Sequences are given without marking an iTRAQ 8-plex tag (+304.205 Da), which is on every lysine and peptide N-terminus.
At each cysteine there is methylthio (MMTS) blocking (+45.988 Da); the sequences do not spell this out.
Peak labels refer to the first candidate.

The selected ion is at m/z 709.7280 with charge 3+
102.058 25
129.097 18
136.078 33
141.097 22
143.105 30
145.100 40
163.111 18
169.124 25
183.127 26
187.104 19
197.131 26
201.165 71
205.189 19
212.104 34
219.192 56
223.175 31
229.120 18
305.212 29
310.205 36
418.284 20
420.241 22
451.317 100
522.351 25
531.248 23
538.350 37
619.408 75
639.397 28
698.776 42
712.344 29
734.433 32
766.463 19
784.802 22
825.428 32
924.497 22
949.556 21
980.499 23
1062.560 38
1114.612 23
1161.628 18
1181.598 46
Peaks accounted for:
mz,ion
451.32,y1
522.35,y2
619.41,y3
310.21,y3++
734.43,y4
712.34,b3
825.43,b4
924.50,b5
1181.60,b8
305.21,tag ion
Interpretation: YEN(deam)LVEAGVIDPAK
Probability correct: 0.95
Formula: C82[13C]14H155N21[15N]2O30; Precursor error: -4.6 ppm; Intensity explained: 34%; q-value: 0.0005

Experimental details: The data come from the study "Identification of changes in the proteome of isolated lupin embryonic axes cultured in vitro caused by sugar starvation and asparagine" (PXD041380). The study's record names Lupinus albus and Lupinus mutabilis. Experimental condition: material: embryonic axes; time: 96 h in vitro culture; medium: Heller medium. Peptides were generated by digestion with trypsin. Instrument of acquisition: Q Exactive.